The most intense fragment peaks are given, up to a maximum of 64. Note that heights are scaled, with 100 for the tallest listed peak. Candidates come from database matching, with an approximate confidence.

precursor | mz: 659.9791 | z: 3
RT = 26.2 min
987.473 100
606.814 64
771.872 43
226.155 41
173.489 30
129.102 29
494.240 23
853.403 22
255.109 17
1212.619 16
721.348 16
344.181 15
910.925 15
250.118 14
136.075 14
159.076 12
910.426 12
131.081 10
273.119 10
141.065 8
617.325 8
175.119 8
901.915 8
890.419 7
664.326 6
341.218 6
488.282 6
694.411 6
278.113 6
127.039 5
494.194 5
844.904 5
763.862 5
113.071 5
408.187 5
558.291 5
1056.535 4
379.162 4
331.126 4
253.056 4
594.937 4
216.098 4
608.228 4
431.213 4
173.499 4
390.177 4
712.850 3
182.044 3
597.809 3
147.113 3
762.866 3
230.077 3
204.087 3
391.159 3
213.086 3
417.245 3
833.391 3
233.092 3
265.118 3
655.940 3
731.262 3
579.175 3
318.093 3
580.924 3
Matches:
1) GTNYTNDPKPGTDEALER | secure, 99%
Modifications: none | Elemental formula: C82H128N24O33 | Precursor error: +4.0 ppm | Share of listed intensity explained: 75% | Cleavages seen: 14 of 17 | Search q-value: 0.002 | Neutral mass: 1976.915 Da | Order not fixed by the main ion series: G1-T2, T12-D13, L16-E17
Peak annotations: a2 at 131.081, imm Y at 136.075, b2-H2O at 141.065, b2 at 159.076, y1 at 175.119, internal DP at 213.086, internal TN at 216.098, internal PK at 226.155, internal ND at 230.077, internal NY-CO at 250.118, b3-H2O at 255.109, internal YT at 265.118, b3 at 273.119, internal NY at 278.113, internal TND at 331.126, internal TNY at 379.162, y3 at 417.245, y4 at 488.282, y9++ at 494.240, y10++ at 558.291, y11-H2O++ at 597.809, y11++ at 606.814, y5 at 617.325, y12++ at 664.326, y13++ at 721.348, y14-H2O++ at 762.866, y14++ at 771.872, y7 at 833.391, y15++ at 853.403, y8 at 890.419, y16-NH3++ at 901.915, y16++ at 910.426, y16++ M+1 at 910.925, y9 at 987.473, y11 at 1212.619

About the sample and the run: Proteins were digested with trypsin. Mass spectrometer: Orbitrap Fusion. Fragmentation method: HCD.